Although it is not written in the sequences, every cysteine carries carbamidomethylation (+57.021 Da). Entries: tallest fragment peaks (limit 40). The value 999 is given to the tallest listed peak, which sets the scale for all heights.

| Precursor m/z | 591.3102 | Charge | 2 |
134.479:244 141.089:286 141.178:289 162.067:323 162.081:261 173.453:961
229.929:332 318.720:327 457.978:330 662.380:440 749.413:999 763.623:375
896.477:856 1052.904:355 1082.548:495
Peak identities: y_6 at 662.38, y_7 +S at 749.41, y_8 +F at 896.48, y_10 +GE at 1082.55
Proposed peptide: VGEFSGANK(+8.01)EK(+8.01)
Match probability: 0.90
Elemental formula: C38[13C]12H80N10[15N]4O18
Precursor error: -0.0 ppm
Bonds covered: 4 of 10
Protein's organism: Homo sapiens
Neutral mass: 1180.606 Da
Stretches of unproven order: G2-E3, G6-K11

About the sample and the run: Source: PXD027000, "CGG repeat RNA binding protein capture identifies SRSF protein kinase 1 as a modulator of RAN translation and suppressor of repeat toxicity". The sample comes from Homo sapiens. Sample details: strain: HEK293T; material: cells; extract: FLAG pull-down of PP7-tagged RNA. Enzyme: trypsin. Fragmentation: HCD; instrument: Orbitrap Fusion.